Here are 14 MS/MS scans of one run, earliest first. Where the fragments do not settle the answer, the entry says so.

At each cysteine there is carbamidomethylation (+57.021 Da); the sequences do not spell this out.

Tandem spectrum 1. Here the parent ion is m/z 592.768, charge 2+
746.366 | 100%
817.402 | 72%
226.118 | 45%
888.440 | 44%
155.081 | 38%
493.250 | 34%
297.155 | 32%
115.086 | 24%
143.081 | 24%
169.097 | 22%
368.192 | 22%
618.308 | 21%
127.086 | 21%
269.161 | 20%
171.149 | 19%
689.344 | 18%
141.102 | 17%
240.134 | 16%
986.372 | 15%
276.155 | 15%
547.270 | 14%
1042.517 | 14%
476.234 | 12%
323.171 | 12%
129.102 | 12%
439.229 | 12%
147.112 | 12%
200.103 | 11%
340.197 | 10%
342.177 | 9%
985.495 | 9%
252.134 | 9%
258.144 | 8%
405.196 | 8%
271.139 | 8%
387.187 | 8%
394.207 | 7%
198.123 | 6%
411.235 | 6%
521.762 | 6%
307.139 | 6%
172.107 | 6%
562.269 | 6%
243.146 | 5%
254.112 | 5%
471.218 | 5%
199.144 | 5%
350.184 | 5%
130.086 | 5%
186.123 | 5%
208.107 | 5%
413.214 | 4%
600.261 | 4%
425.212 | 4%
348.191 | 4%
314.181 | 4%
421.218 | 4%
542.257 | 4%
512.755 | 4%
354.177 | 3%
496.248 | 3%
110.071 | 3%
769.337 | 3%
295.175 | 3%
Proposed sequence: VVGCTNDYEK, moderate
Interpreted peaks:
m/z 147.112: y1
m/z 276.155: y2
m/z 769.337: y6
m/z 986.372: y8
m/z 199.144: b2
m/z 129.102: y1-H2O
m/z 130.086: y1-NH3
m/z 258.144: y2-H2O
m/z 171.149: a2

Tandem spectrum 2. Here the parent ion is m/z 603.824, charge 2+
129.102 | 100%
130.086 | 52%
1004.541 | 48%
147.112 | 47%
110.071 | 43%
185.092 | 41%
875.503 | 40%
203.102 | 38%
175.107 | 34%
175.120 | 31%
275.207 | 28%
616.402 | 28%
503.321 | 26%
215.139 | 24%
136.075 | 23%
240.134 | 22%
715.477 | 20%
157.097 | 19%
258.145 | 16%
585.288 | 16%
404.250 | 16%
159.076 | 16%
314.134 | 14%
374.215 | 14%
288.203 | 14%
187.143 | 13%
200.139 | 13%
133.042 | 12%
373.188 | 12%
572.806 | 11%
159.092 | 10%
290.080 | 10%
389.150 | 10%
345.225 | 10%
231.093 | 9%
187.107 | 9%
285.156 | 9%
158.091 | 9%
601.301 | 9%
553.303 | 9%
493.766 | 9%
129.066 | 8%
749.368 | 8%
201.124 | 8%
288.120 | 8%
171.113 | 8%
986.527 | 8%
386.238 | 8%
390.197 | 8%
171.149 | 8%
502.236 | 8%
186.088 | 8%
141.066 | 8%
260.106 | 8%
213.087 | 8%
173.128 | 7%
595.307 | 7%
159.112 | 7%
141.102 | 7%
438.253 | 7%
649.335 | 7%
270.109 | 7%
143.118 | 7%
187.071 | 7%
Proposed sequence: TTECVIVEKK, very high
Modified residues: only the fixed ones; Formula: C51H91N13O18S; Theoretical neutral mass: 1205.6326 Da; Matched intensity: 60%
Interpreted peaks:
m/z 147.112: y1
m/z 275.207: y2
m/z 404.250: y3
m/z 503.321: y4
m/z 616.402: y5
m/z 715.477: y6
m/z 875.503: y7
m/z 438.253: y7(2+)
m/z 1004.541: y8
m/z 553.303: y9(2+)
m/z 203.102: b2
m/z 129.102: y1-H2O
m/z 130.086: y1-NH3
m/z 386.238: y3-H2O
m/z 986.527: y8-H2O
m/z 493.766: y8-H2O(2+)
m/z 185.092: b2-H2O
m/z 314.134: b3-H2O
m/z 175.107: a2
m/z 595.307: p-NH3(2+)
m/z 240.134: internal EK-H2O
m/z 258.145: internal EK
m/z 260.106: internal CV
m/z 290.080: internal EC
m/z 373.188: internal CVI
m/z 389.150: internal ECV
m/z 133.042: immonium C(cam)

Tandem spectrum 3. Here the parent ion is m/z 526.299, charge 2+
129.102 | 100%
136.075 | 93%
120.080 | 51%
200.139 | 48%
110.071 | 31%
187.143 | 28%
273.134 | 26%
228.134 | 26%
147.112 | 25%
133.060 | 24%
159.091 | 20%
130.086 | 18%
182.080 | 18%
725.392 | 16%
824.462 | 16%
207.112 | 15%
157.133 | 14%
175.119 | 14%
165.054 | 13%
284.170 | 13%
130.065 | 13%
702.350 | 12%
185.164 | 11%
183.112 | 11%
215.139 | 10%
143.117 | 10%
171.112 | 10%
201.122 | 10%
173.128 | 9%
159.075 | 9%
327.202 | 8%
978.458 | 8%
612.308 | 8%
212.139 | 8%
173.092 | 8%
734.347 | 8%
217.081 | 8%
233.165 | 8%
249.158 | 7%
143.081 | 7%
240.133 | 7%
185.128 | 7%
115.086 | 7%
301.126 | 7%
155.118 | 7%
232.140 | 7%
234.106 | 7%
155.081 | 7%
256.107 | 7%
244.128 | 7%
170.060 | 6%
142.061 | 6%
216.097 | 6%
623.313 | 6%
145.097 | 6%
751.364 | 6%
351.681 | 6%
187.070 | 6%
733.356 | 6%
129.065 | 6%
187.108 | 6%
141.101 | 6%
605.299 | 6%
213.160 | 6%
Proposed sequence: NLVLNVDHK, very high
Modified residues: none; Formula: C46H78N14O14; Theoretical neutral mass: 1050.5822 Da; Matched intensity: 33%
Interpreted peaks:
m/z 147.112: y1
m/z 284.170: y2
m/z 612.308: y5
m/z 725.392: y6
m/z 824.462: y7
m/z 228.134: b2
m/z 327.202: b3
m/z 129.102: y1-H2O
m/z 130.086: y1-NH3
m/z 200.139: a2
m/z 110.071: immonium H

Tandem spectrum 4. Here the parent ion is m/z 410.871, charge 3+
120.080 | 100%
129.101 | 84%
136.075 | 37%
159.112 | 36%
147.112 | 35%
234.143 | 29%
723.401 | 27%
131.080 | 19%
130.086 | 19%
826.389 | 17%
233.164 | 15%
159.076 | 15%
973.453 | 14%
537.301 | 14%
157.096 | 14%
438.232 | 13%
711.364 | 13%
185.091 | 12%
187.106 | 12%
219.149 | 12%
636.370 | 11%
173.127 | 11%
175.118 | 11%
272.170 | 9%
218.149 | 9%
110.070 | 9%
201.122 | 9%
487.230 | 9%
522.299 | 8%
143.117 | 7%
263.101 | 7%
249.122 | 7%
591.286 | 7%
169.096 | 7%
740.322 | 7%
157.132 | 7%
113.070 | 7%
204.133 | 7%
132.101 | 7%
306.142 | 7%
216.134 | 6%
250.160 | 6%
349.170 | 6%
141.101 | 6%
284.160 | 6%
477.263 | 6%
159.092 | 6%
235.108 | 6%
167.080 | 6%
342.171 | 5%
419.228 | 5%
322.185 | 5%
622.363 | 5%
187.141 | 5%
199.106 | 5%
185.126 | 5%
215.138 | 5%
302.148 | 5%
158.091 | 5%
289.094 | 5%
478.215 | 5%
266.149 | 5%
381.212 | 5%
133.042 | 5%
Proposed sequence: ASVFDSFKDSK, very high
Modified residues: none; Formula: C55H83N13O19; Theoretical neutral mass: 1229.5928 Da; Matched intensity: 45%
Interpreted peaks:
m/z 147.112: y1
m/z 234.143: y2
m/z 349.170: y3
m/z 477.263: y4
m/z 711.364: y6
m/z 826.389: y7
m/z 973.453: y8
m/z 487.230: y8(2+)
m/z 159.076: b2
m/z 129.101: y1-H2O
m/z 130.086: y1-NH3
m/z 216.134: y2-H2O
m/z 131.080: a2
m/z 120.080: immonium F

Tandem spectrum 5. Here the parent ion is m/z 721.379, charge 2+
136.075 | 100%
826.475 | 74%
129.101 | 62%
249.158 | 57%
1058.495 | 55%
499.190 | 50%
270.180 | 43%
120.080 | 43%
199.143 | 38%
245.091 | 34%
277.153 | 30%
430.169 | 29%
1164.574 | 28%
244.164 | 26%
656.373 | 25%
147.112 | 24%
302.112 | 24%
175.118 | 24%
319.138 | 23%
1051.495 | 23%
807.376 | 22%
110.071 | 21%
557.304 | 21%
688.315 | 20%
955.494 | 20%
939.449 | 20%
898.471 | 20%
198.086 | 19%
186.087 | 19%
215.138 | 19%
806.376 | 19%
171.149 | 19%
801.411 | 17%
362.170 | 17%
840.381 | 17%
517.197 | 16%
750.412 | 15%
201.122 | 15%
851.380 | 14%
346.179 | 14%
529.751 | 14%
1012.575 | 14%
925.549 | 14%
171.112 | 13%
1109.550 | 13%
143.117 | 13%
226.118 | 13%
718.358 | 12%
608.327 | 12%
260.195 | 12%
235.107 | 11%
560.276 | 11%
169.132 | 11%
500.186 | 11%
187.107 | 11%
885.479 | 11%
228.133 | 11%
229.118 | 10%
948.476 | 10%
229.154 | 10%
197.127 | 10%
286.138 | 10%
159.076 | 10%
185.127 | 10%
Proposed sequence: FN[-17.0265]GQSVGIVANQPK, low; FNGQ[-17.0265]SVGIVANQPK, very low
The fragments leave the site open.
Interpreted peaks for the first candidate:
m/z 147.112: y1
m/z 244.164: y2
m/z 557.304: y5
m/z 656.373: y6
m/z 826.475: y8
m/z 925.549: y9
m/z 1012.575: y10
m/z 245.091: b2
m/z 302.112: b3
m/z 430.169: b4
m/z 517.197: b5
m/z 129.101: y1-H2O
m/z 499.190: b5-H2O
m/z 939.449: b10-NH3
m/z 270.180: internal VGI
m/z 120.080: immonium F

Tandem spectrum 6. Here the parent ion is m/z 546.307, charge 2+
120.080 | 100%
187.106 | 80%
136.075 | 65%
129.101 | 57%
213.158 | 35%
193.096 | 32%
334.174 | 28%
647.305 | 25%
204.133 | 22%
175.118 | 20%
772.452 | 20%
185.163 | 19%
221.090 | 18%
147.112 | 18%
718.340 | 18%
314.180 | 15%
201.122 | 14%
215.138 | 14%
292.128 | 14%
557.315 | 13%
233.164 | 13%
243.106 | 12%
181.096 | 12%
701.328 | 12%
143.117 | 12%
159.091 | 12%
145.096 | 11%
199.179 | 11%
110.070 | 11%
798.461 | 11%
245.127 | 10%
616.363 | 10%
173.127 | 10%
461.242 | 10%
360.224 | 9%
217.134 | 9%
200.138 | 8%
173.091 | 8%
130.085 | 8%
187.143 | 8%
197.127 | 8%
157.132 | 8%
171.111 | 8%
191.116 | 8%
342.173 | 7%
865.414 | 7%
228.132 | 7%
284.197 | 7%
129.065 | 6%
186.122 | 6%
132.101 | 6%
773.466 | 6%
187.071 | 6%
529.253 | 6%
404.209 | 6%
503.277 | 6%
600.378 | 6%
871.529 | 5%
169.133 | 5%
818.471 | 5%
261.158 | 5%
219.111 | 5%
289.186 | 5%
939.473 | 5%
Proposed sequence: GYVGVLVDAAK, very high
Modified residues: none; Formula: C50H82N12O15; Theoretical neutral mass: 1090.6023 Da; Matched intensity: 28%
Interpreted peaks:
m/z 147.112: y1
m/z 289.186: y3
m/z 404.209: y4
m/z 503.277: y5
m/z 616.363: y6
m/z 772.452: y8
m/z 871.529: y9
m/z 221.090: b2
m/z 129.101: y1-H2O
m/z 130.085: y1-NH3
m/z 200.138: y2-H2O
m/z 201.122: y2-NH3
m/z 193.096: a2
m/z 136.075: immonium Y

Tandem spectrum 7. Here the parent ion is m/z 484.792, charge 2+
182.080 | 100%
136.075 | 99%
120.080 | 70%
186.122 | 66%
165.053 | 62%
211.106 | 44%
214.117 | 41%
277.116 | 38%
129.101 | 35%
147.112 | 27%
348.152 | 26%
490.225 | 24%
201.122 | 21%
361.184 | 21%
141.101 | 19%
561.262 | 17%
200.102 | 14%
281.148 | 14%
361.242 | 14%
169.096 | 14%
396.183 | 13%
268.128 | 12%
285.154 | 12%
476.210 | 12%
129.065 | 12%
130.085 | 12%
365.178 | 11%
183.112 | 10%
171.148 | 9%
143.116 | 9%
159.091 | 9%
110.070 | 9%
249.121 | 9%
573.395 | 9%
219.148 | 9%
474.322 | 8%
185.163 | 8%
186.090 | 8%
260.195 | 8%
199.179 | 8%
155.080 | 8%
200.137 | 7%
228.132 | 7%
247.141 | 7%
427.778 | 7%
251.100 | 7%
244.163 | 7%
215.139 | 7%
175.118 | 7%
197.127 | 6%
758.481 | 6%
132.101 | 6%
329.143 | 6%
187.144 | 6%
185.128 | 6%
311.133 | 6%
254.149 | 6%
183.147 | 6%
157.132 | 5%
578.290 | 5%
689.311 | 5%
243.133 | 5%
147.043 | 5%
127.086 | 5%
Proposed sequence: IN[-17.0265]GQVITIK, low; INGQ[-17.0265]VITIK, very low
The fragments leave the site open.
Interpreted peaks for the first candidate:
m/z 147.112: y1
m/z 260.195: y2
m/z 361.242: y3
m/z 474.322: y4
m/z 573.395: y5
m/z 758.481: y7
m/z 211.106: b2
m/z 268.128: b3
m/z 396.183: b4
m/z 129.101: y1-H2O
m/z 130.085: y1-NH3
m/z 251.100: b3-NH3
m/z 183.112: a2

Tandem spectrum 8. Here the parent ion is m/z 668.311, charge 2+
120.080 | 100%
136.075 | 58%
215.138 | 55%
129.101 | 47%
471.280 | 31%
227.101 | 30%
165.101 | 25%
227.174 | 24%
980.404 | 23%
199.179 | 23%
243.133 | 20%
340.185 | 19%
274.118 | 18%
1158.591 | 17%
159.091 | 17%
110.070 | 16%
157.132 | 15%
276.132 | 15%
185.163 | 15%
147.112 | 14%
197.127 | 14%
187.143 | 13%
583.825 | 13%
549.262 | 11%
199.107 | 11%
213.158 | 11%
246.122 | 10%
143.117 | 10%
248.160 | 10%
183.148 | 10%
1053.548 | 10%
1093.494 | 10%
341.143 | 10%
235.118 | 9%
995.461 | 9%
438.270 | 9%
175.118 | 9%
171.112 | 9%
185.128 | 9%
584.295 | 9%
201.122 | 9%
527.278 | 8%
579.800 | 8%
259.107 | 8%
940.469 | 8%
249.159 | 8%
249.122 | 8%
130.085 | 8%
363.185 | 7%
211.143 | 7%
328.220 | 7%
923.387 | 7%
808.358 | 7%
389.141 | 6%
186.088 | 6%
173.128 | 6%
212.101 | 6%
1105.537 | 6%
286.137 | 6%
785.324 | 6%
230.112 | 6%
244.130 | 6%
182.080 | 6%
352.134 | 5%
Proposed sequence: ELLGDCVWDTK, high
Modified residues: only the fixed ones; Formula: C58H90N14O20S; Theoretical neutral mass: 1334.6177 Da; Matched intensity: 26%
Interpreted peaks:
m/z 147.112: y1
m/z 248.160: y2
m/z 363.185: y3
m/z 549.262: y4
m/z 808.358: y6
m/z 923.387: y7
m/z 980.404: y8
m/z 1093.494: y9
m/z 243.133: b2
m/z 129.101: y1-H2O
m/z 130.085: y1-NH3
m/z 215.138: a2
m/z 328.220: a3
m/z 286.137: internal LGD
m/z 159.091: immonium W

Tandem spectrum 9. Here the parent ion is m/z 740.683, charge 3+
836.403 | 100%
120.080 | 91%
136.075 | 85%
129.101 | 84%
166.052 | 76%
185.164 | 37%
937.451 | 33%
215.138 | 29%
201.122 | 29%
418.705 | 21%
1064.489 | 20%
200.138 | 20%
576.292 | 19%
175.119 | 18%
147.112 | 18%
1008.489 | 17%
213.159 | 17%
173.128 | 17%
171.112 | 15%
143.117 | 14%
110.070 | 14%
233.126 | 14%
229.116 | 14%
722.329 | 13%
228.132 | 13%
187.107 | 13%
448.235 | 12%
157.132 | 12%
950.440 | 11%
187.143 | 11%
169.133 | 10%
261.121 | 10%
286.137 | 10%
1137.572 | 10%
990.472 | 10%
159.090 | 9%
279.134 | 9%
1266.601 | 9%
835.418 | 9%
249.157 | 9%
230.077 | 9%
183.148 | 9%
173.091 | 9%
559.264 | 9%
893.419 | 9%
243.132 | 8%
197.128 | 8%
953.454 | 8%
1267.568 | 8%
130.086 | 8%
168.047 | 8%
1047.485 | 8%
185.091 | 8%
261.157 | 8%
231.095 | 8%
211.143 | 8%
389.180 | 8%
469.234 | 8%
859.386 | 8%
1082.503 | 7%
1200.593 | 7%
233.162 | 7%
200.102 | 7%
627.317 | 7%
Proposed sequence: AKTEEYIDNFATPYQAAMR with an M+1 precursor, high; AKTEEYIDN[+0.9840]FATPYQAAMR, very low
A deamidated peptide is hard to tell from a heavier isotope of the unmodified one.
Modified residues: none; Formula: C98H147N25O32S; Theoretical neutral mass: 2218.0365 Da; Matched intensity: 51%
Interpreted peaks for the first candidate:
m/z 175.119: y1
m/z 448.235: y4
m/z 576.292: y5
m/z 836.403: y7
m/z 418.705: y7(2+)
m/z 937.451: y8
m/z 469.234: y8(2+)
m/z 1008.489: y9
m/z 200.138: b2
m/z 559.264: b5
m/z 722.329: b6
m/z 835.418: b7
m/z 950.440: b8
m/z 1064.489: b9
m/z 990.472: y9-H2O
m/z 173.091: internal AT
m/z 200.102: internal QA
m/z 201.122: internal ID-CO
m/z 229.116: internal ID
m/z 230.077: internal DN
m/z 231.095: internal TE
m/z 233.126: internal PY-CO
m/z 261.121: internal PY
m/z 389.180: internal PYQ
m/z 120.080: immonium F
m/z 136.075: immonium Y

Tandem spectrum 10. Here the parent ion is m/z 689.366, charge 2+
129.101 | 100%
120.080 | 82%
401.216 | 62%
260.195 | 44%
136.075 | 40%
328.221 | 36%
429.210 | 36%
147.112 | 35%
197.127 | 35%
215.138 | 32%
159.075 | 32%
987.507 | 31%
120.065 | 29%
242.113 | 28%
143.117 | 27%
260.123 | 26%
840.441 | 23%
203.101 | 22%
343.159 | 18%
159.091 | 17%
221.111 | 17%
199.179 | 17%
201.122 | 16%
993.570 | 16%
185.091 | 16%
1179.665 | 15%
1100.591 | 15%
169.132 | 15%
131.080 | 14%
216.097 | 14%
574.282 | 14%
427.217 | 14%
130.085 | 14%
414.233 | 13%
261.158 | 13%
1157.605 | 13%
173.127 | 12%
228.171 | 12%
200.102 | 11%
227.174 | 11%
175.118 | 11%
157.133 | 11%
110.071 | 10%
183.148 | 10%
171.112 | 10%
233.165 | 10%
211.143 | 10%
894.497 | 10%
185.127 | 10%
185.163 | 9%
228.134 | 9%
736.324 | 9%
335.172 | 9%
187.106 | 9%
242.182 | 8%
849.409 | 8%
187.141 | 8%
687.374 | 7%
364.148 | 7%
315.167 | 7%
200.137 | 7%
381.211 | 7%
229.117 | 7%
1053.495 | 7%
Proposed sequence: VKGEPLTDFIGTT, very high
Modified residues: none; Formula: C62H100N14O21; Theoretical neutral mass: 1376.7187 Da; Matched intensity: 27%
Interpreted peaks:
m/z 120.065: y1
m/z 221.111: y2
m/z 228.171: b2
m/z 414.233: b4
m/z 840.441: b8
m/z 987.507: b9
m/z 1100.591: b10
m/z 1157.605: b11
m/z 203.101: y2-H2O
m/z 260.123: y3-H2O
m/z 211.143: b2-NH3
m/z 315.167: internal KGE
m/z 364.148: internal TDF
m/z 427.217: internal PLTD
m/z 574.282: internal PLTDF
m/z 120.080: immonium F

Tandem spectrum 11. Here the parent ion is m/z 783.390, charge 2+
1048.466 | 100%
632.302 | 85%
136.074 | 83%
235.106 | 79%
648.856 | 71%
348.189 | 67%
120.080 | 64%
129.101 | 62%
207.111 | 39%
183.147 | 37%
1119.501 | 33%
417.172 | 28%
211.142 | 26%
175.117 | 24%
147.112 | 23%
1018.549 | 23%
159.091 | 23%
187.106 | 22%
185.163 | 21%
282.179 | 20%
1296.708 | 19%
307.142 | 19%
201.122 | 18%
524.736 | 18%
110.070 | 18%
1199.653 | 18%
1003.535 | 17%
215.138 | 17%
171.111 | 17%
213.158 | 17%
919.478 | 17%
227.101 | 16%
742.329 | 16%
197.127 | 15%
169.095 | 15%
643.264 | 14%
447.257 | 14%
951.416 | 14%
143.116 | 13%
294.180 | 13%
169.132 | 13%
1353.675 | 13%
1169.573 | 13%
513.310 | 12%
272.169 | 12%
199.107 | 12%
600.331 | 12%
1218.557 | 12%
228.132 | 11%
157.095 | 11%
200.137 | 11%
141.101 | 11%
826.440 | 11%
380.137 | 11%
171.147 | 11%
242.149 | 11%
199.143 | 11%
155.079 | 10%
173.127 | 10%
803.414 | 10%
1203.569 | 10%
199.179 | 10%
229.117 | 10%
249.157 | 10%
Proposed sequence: SFIVAPGFDPEVCK, very high
Modified residues: only the fixed ones; Formula: C72H108N16O21S; Theoretical neutral mass: 1564.7596 Da; Matched intensity: 43%
Interpreted peaks:
m/z 147.112: y1
m/z 307.142: y2
m/z 632.302: y5
m/z 951.416: y8
m/z 1048.466: y9
m/z 524.736: y9(2+)
m/z 1119.501: y10
m/z 235.106: b2
m/z 348.189: b3
m/z 447.257: b4
m/z 129.101: y1-H2O
m/z 207.111: a2
m/z 417.172: internal PGFD
m/z 643.264: internal PGFDPE
m/z 120.080: immonium F

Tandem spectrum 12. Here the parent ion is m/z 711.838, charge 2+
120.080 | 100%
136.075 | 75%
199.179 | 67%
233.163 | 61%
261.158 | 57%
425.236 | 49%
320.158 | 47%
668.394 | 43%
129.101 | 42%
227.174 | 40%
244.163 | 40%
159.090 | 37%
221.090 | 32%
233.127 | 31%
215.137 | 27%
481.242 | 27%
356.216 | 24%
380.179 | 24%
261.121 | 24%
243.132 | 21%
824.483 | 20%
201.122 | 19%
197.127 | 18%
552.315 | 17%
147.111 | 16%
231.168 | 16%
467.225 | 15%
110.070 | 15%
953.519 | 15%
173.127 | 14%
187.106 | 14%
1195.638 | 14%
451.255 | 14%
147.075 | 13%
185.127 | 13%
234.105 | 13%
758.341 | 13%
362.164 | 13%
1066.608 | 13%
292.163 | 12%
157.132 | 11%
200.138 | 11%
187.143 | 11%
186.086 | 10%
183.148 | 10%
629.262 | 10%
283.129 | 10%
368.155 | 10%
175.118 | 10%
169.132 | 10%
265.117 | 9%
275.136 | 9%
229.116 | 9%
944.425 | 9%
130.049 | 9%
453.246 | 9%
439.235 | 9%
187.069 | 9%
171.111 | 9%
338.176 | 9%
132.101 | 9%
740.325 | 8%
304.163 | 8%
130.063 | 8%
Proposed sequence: SIHFDSAWVPYT, moderate
Interpreted peaks:
m/z 283.129: y2
m/z 380.179: y3
m/z 201.122: b2
m/z 338.176: b3
m/z 758.341: b7
m/z 944.425: b8
m/z 265.117: y2-H2O
m/z 362.164: y3-H2O
m/z 740.325: b7-H2O
m/z 173.127: a2
m/z 110.070: immonium H
m/z 120.080: immonium F
m/z 136.075: immonium Y
m/z 159.090: immonium W

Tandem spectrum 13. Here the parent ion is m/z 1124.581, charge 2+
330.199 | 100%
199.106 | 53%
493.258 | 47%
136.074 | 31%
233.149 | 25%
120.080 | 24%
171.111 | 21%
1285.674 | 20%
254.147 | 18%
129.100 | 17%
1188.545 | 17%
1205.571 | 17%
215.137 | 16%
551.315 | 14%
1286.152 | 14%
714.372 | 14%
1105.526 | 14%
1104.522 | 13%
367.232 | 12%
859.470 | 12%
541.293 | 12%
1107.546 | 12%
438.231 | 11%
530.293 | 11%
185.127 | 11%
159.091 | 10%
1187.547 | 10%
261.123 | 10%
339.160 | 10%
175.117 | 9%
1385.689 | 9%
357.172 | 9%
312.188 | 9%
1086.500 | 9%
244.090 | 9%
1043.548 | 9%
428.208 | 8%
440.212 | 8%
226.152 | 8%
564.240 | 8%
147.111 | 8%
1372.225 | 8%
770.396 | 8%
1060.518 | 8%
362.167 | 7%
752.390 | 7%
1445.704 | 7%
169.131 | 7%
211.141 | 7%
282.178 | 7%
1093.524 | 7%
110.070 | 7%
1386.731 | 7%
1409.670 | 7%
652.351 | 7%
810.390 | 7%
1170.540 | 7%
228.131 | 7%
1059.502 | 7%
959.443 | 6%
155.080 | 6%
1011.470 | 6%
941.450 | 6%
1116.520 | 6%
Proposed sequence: AIENLTQGNYTPSPGVIYPTL, very high
Modified residues: none; Formula: C102H158N24O33; Theoretical neutral mass: 2247.1423 Da; Matched intensity: 66%
Interpreted peaks:
m/z 233.149: y2
m/z 330.199: y3
m/z 493.258: y4
m/z 185.127: b2
m/z 428.208: b4
m/z 541.293: b5
m/z 770.396: b7
m/z 941.450: b9
m/z 1104.522: b10
m/z 1205.571: b11
m/z 215.137: y2-H2O
m/z 312.188: y3-H2O
m/z 752.390: b7-H2O
m/z 810.390: b8-NH3
m/z 1086.500: b10-H2O
m/z 1187.547: b11-H2O
m/z 1188.545: b11-NH3
m/z 155.080: internal PG
m/z 171.111: internal TP-CO
m/z 199.106: internal TP
m/z 228.131: internal NL
m/z 244.090: internal EN
m/z 254.147: internal PGV
m/z 261.123: internal YP
m/z 339.160: internal PSPG
m/z 357.172: internal IEN
m/z 362.167: internal YTP
m/z 367.232: internal PGVI
m/z 438.231: internal PSPGV
m/z 530.293: internal PGVIY
m/z 551.315: internal PSPGVI
m/z 136.074: immonium Y
m/z 1105.526: b10+i

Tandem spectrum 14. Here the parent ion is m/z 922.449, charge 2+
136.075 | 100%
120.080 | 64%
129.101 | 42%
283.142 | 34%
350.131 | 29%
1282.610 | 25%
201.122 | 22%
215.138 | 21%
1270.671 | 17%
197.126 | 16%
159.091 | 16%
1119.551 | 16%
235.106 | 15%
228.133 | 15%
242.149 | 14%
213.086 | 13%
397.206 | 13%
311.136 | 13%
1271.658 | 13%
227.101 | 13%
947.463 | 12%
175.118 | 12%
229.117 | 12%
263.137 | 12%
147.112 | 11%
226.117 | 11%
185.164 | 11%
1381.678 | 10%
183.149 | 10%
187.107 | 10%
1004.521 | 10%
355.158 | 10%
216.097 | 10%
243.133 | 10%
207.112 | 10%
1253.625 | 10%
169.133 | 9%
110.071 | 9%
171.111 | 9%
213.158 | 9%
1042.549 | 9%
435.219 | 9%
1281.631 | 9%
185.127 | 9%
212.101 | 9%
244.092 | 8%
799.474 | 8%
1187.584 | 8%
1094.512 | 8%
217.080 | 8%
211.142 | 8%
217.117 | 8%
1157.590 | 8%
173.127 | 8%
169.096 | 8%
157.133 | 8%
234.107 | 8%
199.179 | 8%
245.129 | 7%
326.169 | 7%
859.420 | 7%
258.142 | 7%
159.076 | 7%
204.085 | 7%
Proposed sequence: YADIVYN[+0.9840]GQWFTPLR, very high
Modified residues: deamidation on N7; Formula: C88H122N20O24; Theoretical neutral mass: 1842.8941 Da; Matched intensity: 34%
Interpreted peaks:
m/z 175.118: y1
m/z 1004.521: y8
m/z 1119.551: y9
m/z 1282.610: y10
m/z 1381.678: y11
m/z 235.106: b2
m/z 350.131: b3
m/z 207.112: a2
m/z 120.080: immonium F
m/z 136.075: immonium Y
m/z 159.091: immonium W

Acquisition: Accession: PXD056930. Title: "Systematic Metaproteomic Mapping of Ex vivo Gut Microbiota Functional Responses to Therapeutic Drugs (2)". Conditions of this sample: organism: human gut metagenome; material: feces (ex vivo cultured gut microbiota). Digestion of the proteins employed trypsin. Acquisition: HCD on Orbitrap Exploris 480.